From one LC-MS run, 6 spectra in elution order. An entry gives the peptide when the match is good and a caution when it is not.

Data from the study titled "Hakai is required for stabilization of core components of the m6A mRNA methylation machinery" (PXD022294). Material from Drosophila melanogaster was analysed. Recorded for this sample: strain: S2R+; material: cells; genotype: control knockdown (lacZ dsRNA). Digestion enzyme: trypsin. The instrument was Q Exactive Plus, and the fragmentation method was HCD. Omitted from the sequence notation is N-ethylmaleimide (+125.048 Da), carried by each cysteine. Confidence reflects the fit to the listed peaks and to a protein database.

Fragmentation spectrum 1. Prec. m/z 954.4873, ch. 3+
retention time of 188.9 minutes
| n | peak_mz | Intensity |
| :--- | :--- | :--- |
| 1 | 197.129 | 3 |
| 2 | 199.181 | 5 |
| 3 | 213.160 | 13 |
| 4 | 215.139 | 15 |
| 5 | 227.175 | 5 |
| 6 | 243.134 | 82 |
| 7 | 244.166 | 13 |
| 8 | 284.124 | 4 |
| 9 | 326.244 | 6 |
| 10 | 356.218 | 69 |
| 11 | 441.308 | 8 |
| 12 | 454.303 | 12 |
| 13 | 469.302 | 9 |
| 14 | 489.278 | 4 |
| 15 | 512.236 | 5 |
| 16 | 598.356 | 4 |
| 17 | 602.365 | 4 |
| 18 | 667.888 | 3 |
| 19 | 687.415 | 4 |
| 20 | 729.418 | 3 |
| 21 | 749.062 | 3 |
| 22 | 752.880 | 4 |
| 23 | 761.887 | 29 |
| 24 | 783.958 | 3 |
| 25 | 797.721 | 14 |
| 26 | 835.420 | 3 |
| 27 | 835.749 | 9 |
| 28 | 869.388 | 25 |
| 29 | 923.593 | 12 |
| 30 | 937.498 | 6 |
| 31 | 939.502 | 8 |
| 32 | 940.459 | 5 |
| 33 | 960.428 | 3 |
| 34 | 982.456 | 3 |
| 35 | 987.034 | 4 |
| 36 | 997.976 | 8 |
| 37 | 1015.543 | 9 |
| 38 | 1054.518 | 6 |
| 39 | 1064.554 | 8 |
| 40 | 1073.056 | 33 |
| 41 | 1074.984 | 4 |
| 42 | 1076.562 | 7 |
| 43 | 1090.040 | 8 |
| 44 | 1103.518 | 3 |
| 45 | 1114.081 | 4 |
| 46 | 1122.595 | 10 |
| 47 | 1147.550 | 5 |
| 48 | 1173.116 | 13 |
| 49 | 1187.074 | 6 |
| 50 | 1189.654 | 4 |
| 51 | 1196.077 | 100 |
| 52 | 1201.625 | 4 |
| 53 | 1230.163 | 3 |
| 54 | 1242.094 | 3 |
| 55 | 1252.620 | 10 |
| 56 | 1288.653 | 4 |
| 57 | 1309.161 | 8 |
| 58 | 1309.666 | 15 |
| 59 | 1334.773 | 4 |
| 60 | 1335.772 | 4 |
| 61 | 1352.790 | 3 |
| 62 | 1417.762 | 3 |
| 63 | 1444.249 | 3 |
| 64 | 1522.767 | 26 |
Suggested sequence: IEILPDALDELDPHSHTAYSSTPLPK as its M+2 isotope (0.99)
From protein: GST-containing FLYWCH zinc-finger protein (gfzf, Q6NP69); Species: Drosophila melanogaster; Neutral mass: 2860.440 Da (M+2 peak); Order not shown by the fragments: I1-E2, E10-D12, P13-H14, T17-Y19, S20-T22, P23-L24, P25-K26
Ions assigned: 199.18 is internal IL-CO; 215.14 is a2; 227.18 is internal IL; 243.13 is b2; 244.17 is y2; 284.12 is internal PDA; 356.22 is b3; 441.31 is a4; 454.30 is y4; 469.30 is b4; 512.24 is internal PDALD; 729.42 is y7; 752.88 is y14-H2O 2+; 761.89 is y14 2+; 835.42 is y23 3+; 835.75 is y23 3+ iso1; 940.46 is y17 2+; 997.98 is y18 2+; 1054.52 is y19 2+; 1064.55 is y10; 1090.04 is y20 2+; 1147.55 is y21 2+; 1187.07 is y22-H2O 2+; 1196.08 is y22 2+; 1201.63 is y11; 1252.62 is y23 2+; 1288.65 is y12; 1309.16 is y24 2+; 1309.67 is y24 2+ iso1; 1522.77 is y14

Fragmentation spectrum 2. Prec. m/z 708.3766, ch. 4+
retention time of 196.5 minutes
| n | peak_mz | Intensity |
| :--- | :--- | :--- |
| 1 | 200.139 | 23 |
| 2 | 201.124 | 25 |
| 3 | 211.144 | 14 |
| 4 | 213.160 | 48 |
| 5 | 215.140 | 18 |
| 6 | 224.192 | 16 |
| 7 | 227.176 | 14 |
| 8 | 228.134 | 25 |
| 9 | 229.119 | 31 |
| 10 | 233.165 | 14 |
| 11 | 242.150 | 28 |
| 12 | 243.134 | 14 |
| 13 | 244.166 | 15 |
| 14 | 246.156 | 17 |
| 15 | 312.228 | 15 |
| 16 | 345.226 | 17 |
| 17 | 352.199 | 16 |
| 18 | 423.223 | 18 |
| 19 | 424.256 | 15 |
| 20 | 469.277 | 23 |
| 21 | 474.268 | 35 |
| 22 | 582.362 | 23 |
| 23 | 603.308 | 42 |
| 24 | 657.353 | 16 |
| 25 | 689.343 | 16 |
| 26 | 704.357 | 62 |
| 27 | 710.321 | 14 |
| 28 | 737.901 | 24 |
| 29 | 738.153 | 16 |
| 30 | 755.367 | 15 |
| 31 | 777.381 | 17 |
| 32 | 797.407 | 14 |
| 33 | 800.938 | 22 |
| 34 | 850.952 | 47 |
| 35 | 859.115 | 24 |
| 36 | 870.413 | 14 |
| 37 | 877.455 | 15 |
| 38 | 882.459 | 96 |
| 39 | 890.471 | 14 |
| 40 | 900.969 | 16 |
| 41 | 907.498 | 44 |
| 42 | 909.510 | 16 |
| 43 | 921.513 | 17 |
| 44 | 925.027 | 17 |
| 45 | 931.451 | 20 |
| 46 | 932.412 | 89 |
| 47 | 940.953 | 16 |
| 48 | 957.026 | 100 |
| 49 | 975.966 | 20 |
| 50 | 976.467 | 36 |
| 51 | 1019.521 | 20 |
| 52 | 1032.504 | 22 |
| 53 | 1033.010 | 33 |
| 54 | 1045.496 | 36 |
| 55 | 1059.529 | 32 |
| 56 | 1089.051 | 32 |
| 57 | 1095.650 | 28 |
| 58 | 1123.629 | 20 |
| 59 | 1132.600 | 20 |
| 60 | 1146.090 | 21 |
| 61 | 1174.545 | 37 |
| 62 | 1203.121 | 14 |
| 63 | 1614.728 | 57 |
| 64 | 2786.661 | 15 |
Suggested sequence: AIAGINLLIAHKPDEVEICTEEVAR as its M+1 isotope (0.98)
Neutral mass: 2829.477 Da (M+1 peak); Order not shown by the fragments: A1-I2, A3-L7, A10-K12, P13-V16, A24-R25
Ions assigned: 242.15 is internal IAG; 246.16 is y2; 345.23 is y3; 474.27 is y4; 603.31 is y5; 704.36 is y6; 882.46 is y23 3+; 931.45 is y15-H2O 2+; 932.41 is y7; 975.97 is y16 2+; 976.47 is y16 2+ iso1; 1032.50 is y17 2+; 1033.01 is y17 2+ iso1; 1045.50 is y8; 1089.05 is y18 2+; 1174.55 is y9; 1614.73 is y13

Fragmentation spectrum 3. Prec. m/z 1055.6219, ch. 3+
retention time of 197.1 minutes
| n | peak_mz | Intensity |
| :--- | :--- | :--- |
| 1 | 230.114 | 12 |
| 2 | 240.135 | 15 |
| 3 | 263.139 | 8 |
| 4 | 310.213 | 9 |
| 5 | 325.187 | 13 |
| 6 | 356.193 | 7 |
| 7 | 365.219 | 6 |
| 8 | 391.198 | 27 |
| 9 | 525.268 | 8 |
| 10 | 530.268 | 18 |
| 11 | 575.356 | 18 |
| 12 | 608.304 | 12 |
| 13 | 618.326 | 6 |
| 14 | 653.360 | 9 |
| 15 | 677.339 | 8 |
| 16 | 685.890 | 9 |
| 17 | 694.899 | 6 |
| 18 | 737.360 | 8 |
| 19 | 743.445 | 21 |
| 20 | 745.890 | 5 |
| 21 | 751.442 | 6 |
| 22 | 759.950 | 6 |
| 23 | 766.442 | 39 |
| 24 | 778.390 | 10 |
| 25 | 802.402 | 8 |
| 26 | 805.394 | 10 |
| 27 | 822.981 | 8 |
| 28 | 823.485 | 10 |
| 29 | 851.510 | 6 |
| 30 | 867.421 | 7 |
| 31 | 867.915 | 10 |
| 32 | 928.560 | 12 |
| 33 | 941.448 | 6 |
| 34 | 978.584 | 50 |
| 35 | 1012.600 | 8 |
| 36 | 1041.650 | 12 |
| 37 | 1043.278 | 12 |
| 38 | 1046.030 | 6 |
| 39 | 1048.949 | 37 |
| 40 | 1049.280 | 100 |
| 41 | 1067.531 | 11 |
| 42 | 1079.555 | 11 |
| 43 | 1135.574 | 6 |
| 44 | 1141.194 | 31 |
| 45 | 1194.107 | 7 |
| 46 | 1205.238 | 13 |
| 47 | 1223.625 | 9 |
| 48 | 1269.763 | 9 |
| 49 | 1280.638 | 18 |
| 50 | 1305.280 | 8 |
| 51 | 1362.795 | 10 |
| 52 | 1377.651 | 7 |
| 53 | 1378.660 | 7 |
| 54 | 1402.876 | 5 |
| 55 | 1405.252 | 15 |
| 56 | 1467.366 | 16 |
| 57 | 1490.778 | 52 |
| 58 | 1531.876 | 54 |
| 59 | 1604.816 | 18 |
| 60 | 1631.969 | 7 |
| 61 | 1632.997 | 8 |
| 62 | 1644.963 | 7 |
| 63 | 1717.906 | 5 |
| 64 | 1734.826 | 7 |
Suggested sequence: QTPLNAEKPLVTLLLPAGHQIGKPAPLFAK as its M+2 isotope (0.90)
From protein: Methionine--tRNA ligase, cytoplasmic (MetRS, A1ZBE9); Species: Drosophila melanogaster; Neutral mass: 3163.844 Da (M+2 peak); Order not shown by the fragments: Q1-T2, P3-N5, P9-L14, P16-Q20, G22-K23, P24-A25, P26-L27, F28-K30
Ions assigned: 230.11 is b2; 310.21 is internal PLV; 325.19 is internal PLN; 365.22 is y3; 525.27 is internal PLNAE; 575.36 is y5; 608.30 is b6-NH3; 653.36 is internal PLNAEK; 694.90 is b13-NH3 2+; 743.45 is y7; 751.44 is b14-NH3 2+; 759.95 is b14 2+; 766.44 is y15 2+; 822.98 is y16 2+; 823.49 is y16 2+ iso1; 928.56 is y9; 978.58 is y28 3+; 1041.65 is y10; 1048.95 is prec-H2O 3+; 1049.28 is prec-NH3 3+; 1141.19 is y22 2+; 1205.24 is y23 2+; 1269.76 is y24 2+; 1305.28 is y25 2+; 1467.37 is y28 2+; 1531.88 is y15; 1631.97 is b15; 1644.96 is y16

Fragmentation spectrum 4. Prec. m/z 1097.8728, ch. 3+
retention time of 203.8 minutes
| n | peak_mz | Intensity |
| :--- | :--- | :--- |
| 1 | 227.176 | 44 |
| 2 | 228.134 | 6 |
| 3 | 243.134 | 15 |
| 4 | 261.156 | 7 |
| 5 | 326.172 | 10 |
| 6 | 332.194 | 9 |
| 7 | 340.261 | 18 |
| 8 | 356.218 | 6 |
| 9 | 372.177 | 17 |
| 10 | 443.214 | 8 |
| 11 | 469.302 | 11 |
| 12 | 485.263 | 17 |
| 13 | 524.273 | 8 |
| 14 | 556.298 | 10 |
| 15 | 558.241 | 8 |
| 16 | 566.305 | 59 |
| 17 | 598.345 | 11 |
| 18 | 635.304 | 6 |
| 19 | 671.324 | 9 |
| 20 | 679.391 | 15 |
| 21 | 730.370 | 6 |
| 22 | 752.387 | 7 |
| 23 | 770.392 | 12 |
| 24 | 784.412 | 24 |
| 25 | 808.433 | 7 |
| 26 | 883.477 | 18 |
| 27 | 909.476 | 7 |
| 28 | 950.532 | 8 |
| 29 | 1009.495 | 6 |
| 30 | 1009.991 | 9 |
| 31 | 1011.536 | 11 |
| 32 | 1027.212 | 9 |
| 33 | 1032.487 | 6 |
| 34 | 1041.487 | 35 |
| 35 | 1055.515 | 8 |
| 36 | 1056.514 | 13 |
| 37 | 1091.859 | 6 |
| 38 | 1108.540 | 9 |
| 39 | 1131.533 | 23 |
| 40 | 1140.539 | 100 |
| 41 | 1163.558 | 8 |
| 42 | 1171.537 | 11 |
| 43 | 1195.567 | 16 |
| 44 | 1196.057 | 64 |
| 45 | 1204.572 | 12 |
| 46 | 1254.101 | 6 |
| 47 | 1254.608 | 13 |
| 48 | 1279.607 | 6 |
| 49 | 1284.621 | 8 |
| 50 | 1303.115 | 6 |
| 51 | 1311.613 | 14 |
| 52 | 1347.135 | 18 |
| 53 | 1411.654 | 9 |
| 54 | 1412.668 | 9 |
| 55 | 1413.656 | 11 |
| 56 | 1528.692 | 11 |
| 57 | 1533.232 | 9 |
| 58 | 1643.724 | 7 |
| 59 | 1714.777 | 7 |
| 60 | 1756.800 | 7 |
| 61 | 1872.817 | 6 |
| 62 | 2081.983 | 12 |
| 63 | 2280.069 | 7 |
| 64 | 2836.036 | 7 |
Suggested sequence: ILLEEADVQPTPLDLDDELDM[Oxidation]TELPHANK as its M+1 isotope (0.99)
Neutral mass: 3290.597 Da (M+1 peak); Order not shown by the fragments: P10-T11, P12-D14, P25-H26, N28-K29
Ions assigned: 227.18 is b2; 228.13 is internal VQ; 243.13 is internal LE; 261.16 is y2; 326.17 is internal PLD; 332.19 is y3; 340.26 is b3; 356.22 is internal LLE; 372.18 is internal LEE; 443.21 is internal LEEA; 469.30 is b4; 485.26 is internal LLEE; 524.27 is internal PTPLD; 566.31 is y5; 598.35 is b5; 679.39 is y6; 784.41 is b7; 808.43 is y7; 883.48 is b8; 909.48 is y8; 1009.50 is y18-CH4SO 2+; 1009.99 is y18-CH4SO 2+ iso1; 1011.54 is b9; 1032.49 is y18-H2O 2+; 1041.49 is y18 2+; 1056.51 is y9; 1091.86 is prec-NH3 3+; 1108.54 is y20-CH4SO 2+; 1131.53 is y20-H2O 2+; 1140.54 is y20 2+; 1171.54 is y10; 1195.57 is y21-H2O 2+; 1196.06 is y21-NH3 2+; 1204.57 is y21 2+; 1254.10 is y22 2+; 1254.61 is y22 2+ iso1; 1284.62 is y11; 1303.12 is y23-NH3 2+; 1311.61 is y23 2+; 1347.14 is y24 2+; 1411.65 is y25 2+; 1413.66 is y12; 1528.69 is y13; 1643.72 is y14; 1756.80 is y15; 2081.98 is y18; 2280.07 is y20

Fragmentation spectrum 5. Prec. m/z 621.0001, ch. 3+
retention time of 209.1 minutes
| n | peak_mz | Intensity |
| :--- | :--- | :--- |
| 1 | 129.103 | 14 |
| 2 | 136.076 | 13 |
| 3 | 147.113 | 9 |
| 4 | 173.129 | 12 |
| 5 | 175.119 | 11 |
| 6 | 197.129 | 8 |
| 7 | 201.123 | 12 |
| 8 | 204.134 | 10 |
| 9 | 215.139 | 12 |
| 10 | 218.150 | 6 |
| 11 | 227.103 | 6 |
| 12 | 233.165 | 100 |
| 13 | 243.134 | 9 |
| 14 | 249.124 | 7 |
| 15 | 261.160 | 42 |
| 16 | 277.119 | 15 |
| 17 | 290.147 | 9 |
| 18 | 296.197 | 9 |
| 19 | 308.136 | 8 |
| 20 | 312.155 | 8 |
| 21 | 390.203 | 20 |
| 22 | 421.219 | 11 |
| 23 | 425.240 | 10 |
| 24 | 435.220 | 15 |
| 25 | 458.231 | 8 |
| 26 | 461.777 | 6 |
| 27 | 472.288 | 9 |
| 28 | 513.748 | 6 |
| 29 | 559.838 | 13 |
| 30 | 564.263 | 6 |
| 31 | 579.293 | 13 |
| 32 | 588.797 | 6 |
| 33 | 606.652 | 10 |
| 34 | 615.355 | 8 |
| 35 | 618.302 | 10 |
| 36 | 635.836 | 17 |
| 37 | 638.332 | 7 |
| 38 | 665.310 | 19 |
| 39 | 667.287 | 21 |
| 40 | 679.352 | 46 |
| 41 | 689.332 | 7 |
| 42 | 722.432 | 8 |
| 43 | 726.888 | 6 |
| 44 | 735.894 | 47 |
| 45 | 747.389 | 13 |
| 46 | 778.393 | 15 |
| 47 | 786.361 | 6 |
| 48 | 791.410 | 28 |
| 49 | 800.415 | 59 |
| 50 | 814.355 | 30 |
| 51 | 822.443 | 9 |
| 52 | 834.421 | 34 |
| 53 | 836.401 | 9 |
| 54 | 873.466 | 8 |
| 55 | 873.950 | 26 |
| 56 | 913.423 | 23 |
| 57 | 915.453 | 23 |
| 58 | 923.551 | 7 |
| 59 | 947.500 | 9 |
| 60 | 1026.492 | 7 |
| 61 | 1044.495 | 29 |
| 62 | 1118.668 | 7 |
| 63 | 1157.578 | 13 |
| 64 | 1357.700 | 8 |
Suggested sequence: LFELSLIEHLTESGSGK as its M+1 isotope (0.99)
From protein: Probable Ufm1-specific protease 2 (Ufsp2, Q9VUR0); Species: Drosophila melanogaster; Neutral mass: 1859.978 Da (M+1 peak); Order not shown by the fragments: S13-S15
Ions assigned: 129.10 is y1-H2O; 147.11 is y1; 173.13 is internal LS-CO; 197.13 is internal LT-H2O; 201.12 is internal LS; 204.13 is y2; 215.14 is internal LT; 233.17 is a2; 243.13 is internal EL; 249.12 is internal FE-CO; 261.16 is b2; 277.12 is internal FE; 390.20 is b3; 435.22 is y5; 458.23 is y9 2+; 513.75 is y10-H2O 2+; 564.26 is y6; 579.29 is y11 2+; 635.84 is y12 2+; 665.31 is y7; 679.35 is y13 2+; 726.89 is y14-H2O 2+; 735.89 is y14 2+; 778.39 is y8; 791.41 is y15-H2O 2+; 800.42 is y15 2+; 873.95 is y16 2+; 915.45 is y9; 1026.49 is y10-H2O; 1044.50 is y10; 1157.58 is y11; 1357.70 is y13

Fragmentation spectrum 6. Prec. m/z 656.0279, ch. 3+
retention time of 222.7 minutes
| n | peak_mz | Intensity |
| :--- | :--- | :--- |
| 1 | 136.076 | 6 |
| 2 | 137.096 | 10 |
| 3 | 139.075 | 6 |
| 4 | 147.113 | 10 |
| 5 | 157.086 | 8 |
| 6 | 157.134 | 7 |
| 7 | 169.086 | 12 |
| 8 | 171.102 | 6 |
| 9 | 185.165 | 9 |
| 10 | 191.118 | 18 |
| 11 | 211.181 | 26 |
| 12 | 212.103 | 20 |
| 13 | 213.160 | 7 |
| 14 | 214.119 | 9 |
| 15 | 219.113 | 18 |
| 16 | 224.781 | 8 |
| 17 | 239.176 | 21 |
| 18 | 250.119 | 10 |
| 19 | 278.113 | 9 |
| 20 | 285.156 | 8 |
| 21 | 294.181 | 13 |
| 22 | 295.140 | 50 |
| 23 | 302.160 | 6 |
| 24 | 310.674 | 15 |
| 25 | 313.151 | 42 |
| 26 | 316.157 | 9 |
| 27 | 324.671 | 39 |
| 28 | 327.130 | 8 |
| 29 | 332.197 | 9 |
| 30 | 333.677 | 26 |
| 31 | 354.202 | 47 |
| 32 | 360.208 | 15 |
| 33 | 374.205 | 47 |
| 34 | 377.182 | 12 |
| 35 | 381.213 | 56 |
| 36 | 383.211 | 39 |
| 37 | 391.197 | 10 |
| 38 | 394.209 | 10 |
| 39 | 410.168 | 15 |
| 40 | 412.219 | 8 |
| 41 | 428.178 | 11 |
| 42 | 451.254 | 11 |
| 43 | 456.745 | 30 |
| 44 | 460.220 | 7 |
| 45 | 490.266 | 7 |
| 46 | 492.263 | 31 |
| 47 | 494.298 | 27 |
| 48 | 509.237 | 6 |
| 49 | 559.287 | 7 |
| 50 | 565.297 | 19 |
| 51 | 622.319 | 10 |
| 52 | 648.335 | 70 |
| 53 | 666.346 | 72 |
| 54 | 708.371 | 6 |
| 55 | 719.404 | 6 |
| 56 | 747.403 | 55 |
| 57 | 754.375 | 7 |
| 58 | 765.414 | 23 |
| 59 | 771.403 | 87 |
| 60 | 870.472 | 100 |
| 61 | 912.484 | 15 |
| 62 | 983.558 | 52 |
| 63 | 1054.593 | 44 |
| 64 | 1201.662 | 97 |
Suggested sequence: [Delta:H(2)C(2)]-VLDPNTVFALVNYISFK (0.75)
Neutral mass: 1965.062 Da
Ions assigned: 136.08 is Imm-Y; 147.11 is y1; 185.17 is internal LV-CO; 191.12 is internal FA-CO; 211.18 is a2; 212.10 is internal PN; 213.16 is internal LV; 214.12 is internal VN; 219.11 is internal FA; 239.18 is b2; 250.12 is internal NY-CO; 278.11 is internal NY; 294.18 is y2; 295.14 is internal PNT-H2O; 313.15 is internal PNT; 327.13 is internal DPN; 332.20 is internal FAL; 354.20 is b3; 377.18 is internal VNY; 381.21 is y3; 391.20 is internal NYI; 412.22 is internal PNTV; 428.18 is internal DPNT; 451.25 is b4; 490.27 is internal LVNY; 494.30 is y4; 559.29 is internal PNTVF; 565.30 is b5; 648.34 is b6-H2O; 666.35 is b6; 747.40 is b7-H2O; 754.38 is y6-NH3; 765.41 is b7; 771.40 is y6; 870.47 is y7; 912.48 is b8; 983.56 is y8; 1054.59 is y9; 1201.66 is y10